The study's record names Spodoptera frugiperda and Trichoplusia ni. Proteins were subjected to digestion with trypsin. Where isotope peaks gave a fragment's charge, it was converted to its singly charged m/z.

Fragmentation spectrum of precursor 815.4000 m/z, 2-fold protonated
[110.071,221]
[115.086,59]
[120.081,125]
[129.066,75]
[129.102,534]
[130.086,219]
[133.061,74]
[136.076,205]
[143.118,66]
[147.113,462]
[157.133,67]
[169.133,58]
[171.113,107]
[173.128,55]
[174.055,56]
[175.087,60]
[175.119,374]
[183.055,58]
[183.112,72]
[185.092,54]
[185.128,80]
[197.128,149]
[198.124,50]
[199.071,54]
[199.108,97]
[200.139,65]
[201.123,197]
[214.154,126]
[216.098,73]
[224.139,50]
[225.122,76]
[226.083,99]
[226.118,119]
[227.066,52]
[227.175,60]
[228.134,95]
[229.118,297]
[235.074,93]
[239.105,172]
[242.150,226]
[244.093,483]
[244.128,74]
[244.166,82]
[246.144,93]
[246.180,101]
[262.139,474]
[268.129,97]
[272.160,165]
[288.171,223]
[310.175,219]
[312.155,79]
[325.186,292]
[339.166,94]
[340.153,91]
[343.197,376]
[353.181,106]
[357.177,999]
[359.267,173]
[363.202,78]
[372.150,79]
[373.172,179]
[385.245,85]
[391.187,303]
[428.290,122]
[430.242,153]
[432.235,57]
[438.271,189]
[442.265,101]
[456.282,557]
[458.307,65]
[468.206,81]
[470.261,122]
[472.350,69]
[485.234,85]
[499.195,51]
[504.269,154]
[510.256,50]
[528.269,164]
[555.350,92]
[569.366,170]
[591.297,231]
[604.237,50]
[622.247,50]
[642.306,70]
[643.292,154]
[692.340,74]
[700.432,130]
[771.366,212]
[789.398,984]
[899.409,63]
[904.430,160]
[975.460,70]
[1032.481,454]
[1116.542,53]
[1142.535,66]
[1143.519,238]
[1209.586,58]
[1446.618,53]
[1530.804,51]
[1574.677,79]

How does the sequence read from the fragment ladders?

The neutral mass is 1628.785 Da for the 2+ precursor at m/z 815.4000.

Beginning at water plus a proton (19.018), read the y ions from the C-terminus:
y1 147.113: +128.095 = K
y2 262.139: +115.026 = maybe D
y4 504.269: +242.130 = a mass that would fit E + L/I, or K + N
y5 591.297: +87.028 = S
y6 692.340: +101.043 = T
y7 789.398: +97.058 = P
y8 904.430: +115.032 = D
y9 975.460: +71.030 = A
y10 1032.481: +57.021 = G
Subtract the last y ion from the whole peptide (MH+): 597.31 = an unassigned stretch

From the N-terminus, the b series, with one proton (1.007) as its origin:
b2 229.118: +228.111 = a mass that would fit D + L/I, or E + V, or M + P
b3 357.177: +128.059 = Q
b4 470.261: +113.084 = L/I

Across the two ladders, b 470.261 to the complement of y 1032.481: 128.06 = Q

From these steps alone: {228.111}QLQGADPTS{242.130}{115.026}K. L stands for leucine or isoleucine, which have the same mass.

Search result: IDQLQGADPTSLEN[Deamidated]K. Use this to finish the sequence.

228.111: ID, 228.111 by calculation
242.130: LE, 242.127 by calculation
115.026: N[Deamidated], 115.027 by calculation
The peptide's calculated mass is 1628.789 Da.

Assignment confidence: near certain, 99%
Identified fragments: 129.102 -> y1-H2O, 130.086 -> y1-NH3, 147.113 -> y1, 201.123 -> a2, 229.118 -> b2, 244.093 -> internal GAD, 244.128 -> y2-H2O, 262.139 -> y2, 339.166 -> b3-H2O, 340.153 -> b3-NH3, 357.177 -> b3, 372.150 -> internal QGAD, 373.172 -> y3-H2O, 442.265 -> a4, 470.261 -> b4, 485.234 -> internal DQLQ, 504.269 -> y4, 528.269 -> internal PTSLE, 591.297 -> y5, 643.292 -> internal PTSLEN[Deamidated], 692.340 -> y6, 789.398 -> y7, 904.430 -> y8, 975.460 -> y9, 1032.481 -> y10, 1142.535 -> y11-H2O, 1143.519 -> y11-NH3